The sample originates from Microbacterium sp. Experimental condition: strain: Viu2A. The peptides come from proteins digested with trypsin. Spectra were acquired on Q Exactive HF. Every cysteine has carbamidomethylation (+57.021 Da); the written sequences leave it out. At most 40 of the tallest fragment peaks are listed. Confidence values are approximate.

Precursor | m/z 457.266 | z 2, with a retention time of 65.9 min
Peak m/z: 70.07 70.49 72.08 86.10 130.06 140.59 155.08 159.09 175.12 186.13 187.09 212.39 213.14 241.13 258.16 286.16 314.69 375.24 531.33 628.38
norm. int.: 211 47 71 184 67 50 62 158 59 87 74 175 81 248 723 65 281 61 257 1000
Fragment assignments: y1 +R 175.12 | y3 +LS 375.24 | y5 +GV 531.33 | y6 +P 628.38 | y6²⁺ 314.69 | b2 +WV 286.16 | a2 258.16 | int PG 155.08 | immonium P 70.07 | immonium V 72.08 | immonium L/I 86.10 | immonium W 159.09
Candidate: WVPGVLSR - near certain
Calculated mass: 912.5181 Da
Share of listed intensity explained: 79%
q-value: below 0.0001
Precursor neutral mass: 912.517 Da
Residues the ladder does not order: W1-V2, G4-V5, L6-S7